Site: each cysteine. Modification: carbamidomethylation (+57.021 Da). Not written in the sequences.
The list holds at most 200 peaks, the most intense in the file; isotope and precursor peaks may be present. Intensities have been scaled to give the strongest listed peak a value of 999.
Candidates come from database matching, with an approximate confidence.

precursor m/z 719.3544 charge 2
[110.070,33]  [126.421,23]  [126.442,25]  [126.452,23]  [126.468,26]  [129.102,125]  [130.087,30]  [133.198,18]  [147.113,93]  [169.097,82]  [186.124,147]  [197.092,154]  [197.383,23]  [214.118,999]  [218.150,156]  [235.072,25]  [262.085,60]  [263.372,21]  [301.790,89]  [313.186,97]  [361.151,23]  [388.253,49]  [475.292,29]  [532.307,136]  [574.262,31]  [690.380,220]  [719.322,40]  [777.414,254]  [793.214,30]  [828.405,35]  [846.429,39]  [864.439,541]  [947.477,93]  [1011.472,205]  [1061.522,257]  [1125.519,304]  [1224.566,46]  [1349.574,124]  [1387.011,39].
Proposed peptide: VNVNM[Oxidation]SSGTGSGIAK
Match confidence: very strong
Modifications: oxidation on M5
Elemental formula: C57H100N18O23S
Share of listed intensity explained: 87%
Cleavages seen: 11 of 14
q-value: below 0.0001
Protein match: F-actin-capping protein subunit alpha (SMACR_06334, A0A8S8ZZZ7)
Location: 199-213
Species: Sordaria macrospora
Peak identities: 129.10 is y1-18; 130.09 is y1-17; 147.11 is y1; 186.12 is a2; 197.09 is b2-17; 214.12 is b2; 218.15 is y2; 235.07 is internal M[Oxidation]S; 262.09 is internal NM[Oxidation]; 313.19 is b3; 361.15 is internal VNM[Oxidation]; 388.25 is y4; 475.29 is y5; 532.31 is y6; 574.26 is b5; 690.38 is y8; 777.41 is y9; 846.43 is y10-18; 864.44 is y10; 947.48 is y11-64; 1011.47 is y11; 1061.52 is y12-64; 1125.52 is y12; 1224.57 is y13

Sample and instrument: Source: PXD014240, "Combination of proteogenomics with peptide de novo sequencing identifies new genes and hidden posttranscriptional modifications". The origin of the sample is Sordaria macrospora. Recorded for this sample: strain: R19027 (wild type); genotype: wild type; genome: PRJNA391581; material: mycelium; time: 7 days; medium: BMM liquid medium; method: trypsin digestion, pH 8. The digestion used trypsin.